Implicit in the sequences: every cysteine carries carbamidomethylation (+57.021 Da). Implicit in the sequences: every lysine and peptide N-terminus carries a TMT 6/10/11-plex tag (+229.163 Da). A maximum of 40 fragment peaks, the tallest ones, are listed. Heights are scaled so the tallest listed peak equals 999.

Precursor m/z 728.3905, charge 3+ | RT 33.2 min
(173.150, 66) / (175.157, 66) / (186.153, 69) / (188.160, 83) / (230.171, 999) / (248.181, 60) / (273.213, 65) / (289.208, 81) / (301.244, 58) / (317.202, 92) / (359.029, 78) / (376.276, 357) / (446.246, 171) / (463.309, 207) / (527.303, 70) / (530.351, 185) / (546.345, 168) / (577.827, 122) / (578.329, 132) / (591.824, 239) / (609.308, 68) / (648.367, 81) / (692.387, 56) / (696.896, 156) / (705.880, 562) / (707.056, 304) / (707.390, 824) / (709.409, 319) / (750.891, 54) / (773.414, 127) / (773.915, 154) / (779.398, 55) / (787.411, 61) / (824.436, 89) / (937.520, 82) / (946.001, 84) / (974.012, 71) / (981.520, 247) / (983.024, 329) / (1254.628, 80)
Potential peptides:
* SEYKSELDYM(ox)SK 99%
Modifications: oxidation on M10
Calculated mass: 2182.1436 Da
Precursor mass error: +2.8 ppm
Explained intensity: 57%
Backbone bonds with an ion: 10 of 11
Protein match: Titin (Ttn, A2ASS6)
Protein positions: 34005-34016
Protein's organism: Mus musculus
Neutral mass: 2182.150 Da
Cleavage: one end was not made by the enzyme
Fragment assignments: 230.171 = tag ion, 289.208 = a1, 317.202 = b1, 376.276 = y1, 446.246 = b2, 463.309 = y2, 527.303 = b5 2+, 546.345 = y3-CH4SO, 591.824 = b6 2+, 609.308 = b3, 648.367 = b7 2+, 705.880 = b8 2+, 707.056 = precursor-CH4SO 3+, 709.409 = y4-CH4SO, 773.414 = y4, 787.411 = b9 2+, 824.436 = y5-CH4SO, 937.520 = y6-CH4SO

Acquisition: Sample organism: Mus musculus. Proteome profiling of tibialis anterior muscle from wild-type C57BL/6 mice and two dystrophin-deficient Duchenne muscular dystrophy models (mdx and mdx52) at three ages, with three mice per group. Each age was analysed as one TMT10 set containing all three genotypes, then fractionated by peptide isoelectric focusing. Conditions of this sample: strain: C57BL/6 background; material: tibialis anterior muscle; health: mixed: healthy and Duchenne muscular dystrophy models; time: 80 weeks of age; multiplexed genotypes: wild type, mdx, mdx52 (3 mice each); fraction: IEF fraction 58. The peptides result from digestion with trypsin. Spectra were recorded on Q Exactive using HCD fragmentation.